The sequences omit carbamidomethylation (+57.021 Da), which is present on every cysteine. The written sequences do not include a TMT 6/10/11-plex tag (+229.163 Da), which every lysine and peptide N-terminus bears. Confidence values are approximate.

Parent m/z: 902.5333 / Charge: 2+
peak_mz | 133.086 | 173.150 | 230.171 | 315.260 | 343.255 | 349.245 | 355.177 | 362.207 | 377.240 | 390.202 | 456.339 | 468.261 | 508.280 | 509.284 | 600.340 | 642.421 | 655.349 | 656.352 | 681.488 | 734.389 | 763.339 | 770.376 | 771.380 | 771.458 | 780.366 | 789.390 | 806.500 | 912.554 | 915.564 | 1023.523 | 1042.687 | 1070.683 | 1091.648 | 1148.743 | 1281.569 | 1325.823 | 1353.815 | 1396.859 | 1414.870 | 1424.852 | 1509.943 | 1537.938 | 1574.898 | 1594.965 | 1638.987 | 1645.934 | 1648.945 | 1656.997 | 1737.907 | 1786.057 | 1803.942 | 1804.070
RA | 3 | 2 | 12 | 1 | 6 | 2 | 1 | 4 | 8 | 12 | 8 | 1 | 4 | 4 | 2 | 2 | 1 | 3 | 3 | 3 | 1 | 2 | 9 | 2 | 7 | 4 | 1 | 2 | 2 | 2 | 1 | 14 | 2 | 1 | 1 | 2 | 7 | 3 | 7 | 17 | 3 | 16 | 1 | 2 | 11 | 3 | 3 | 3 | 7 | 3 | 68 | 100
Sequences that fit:
1. CPLLKPWALTF (confident)
Mods: only the fixed ones; Backbone bonds with an ion: 8 of 10; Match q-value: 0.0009; Observed mass: 1803.052 Da; Peptide ends: one end was not made by the enzyme
Interpreted peaks:
mz,ion
734.389,y6
1091.648,y7
1414.870,y10
390.202,b1
600.340,b3
1070.683,b5
1353.815,b7
1424.852,b8
1537.938,b9
1638.987,b10
1396.859,y10-H2O
362.207,a1
1042.687,a5
1325.823,a7
1509.943,a9
1804.070,p
355.177,int(PWA)
468.261,int(PWAL)
681.488,int(PLLK)
230.171,whole tag

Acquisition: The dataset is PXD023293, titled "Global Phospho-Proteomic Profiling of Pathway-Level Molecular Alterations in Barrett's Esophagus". The sample material stems from Homo sapiens. The sample: material: esophageal biopsy; multiplexed: Barrett's esophagus, paired adjacent normal and non-Barrett's control biopsies. Proteins were proteolysed with trypsin. Source instrument: Q Exactive HF-X. These are deconvoluted peaks, so an ion of higher charge, the precursor included, can appear at its 1+ m/z.